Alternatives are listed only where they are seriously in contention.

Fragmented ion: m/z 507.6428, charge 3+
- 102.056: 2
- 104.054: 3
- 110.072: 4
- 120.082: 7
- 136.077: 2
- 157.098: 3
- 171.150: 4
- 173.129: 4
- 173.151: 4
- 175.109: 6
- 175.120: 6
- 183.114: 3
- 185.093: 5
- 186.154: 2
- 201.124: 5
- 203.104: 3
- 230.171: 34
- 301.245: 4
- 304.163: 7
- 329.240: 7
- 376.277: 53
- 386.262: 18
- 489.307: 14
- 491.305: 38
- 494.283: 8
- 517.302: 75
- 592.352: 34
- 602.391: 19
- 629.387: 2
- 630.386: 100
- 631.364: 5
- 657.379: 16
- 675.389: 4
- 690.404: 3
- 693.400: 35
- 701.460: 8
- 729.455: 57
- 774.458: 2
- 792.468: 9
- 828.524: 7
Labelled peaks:
  630.39 b4+
  517.30 b3+
  729.46 b5+
  376.28 y1+
  491.31 y2+
  693.40 y4+
  592.35 y3+
  230.17 whole tag
  602.39 a4+
  386.26 b2+
  489.31 a3+
  792.47 y5+
  701.46 a5+
  329.24 b1+
  828.52 b6+
  175.11 internal TT-CO
  185.09 internal TT-H2O
  201.12 internal VT
  173.13 internal VT-CO
  301.25 a1+
  675.39 y4-H2O+
  183.11 internal VT-H2O
  104.05 Imm-M
  203.10 internal TT
  774.46 y5-H2O+
Best candidate: [TMT6plex]-VGMIVVTTDK[TMT6plex] (confidence 99%)
Precursor mass error: +1.1 ppm
Matched intensity: 88%
Cleavages seen: 9 of 9
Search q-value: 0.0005
Protein: ATP synthase gamma chain (atpG, Q0K5M6)
Residues: 76-85
Taxon: Cupriavidus necator
Observed mass: 1519.907 Da
Order not shown by the fragments: none

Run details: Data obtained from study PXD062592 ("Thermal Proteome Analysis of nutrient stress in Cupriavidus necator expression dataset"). Sample source (organism): Cupriavidus necator H16. Sample details: strain: H16; material: cells. Proteolytic enzyme: trypsin. What were the spectra measured on? Q Exactive. These are deconvoluted peaks, so an ion of higher charge, the precursor included, can appear at its 1+ m/z.